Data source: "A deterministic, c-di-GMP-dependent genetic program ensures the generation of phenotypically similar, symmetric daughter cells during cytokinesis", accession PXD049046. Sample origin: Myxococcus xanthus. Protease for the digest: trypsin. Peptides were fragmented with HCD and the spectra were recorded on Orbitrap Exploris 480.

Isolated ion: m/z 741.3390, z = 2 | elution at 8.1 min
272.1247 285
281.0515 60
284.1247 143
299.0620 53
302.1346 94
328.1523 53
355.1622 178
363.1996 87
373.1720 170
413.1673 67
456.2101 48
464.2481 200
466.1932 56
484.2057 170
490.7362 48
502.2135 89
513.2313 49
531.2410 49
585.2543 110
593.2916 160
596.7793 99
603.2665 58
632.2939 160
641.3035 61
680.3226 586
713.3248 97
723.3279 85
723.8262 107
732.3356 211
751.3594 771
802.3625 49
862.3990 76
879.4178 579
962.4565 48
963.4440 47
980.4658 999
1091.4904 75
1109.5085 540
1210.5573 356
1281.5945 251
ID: AEATETQASETSTR, 99%
Elemental formula: C57H96N18O28 | Calculated mass: 1480.6641 Da | Mass error: -0.5 ppm | Backbone bonds with an ion: 10 of 13 | From protein: Small ribosomal subunit protein uS17 (rpsQ, Q1D766) | Residues whose order the peaks leave open: A1-E2, S12-R14
Peaks accounted for: 272.1247 (b_3) | 284.1247 (internal EAT-H2O) | 302.1346 (internal EAT) | 355.1622 (b_4-H2O) | 363.1996 (y_3) | 373.1720 (b_4) | 464.2481 (y_4) | 484.2057 (b_5-H2O) | 490.7362 (y_9++) | 502.2135 (b_5) | 585.2543 (b_6-H2O) | 593.2916 (y_5) | 596.7793 (y_11-H2O++) | 603.2665 (b_6) | 632.2939 (y_12-H2O++) | 641.3035 (y_12++) | 680.3226 (y_6) | 732.3356 (parent-H2O++) | 751.3594 (y_7) | 802.3625 (b_8) | 862.3990 (y_8-NH3) | 879.4178 (y_8) | 962.4565 (y_9-H2O) | 963.4440 (y_9-NH3) | 980.4658 (y_9) | 1091.4904 (y_10-H2O) | 1109.5085 (y_10) | 1210.5573 (y_11) | 1281.5945 (y_12)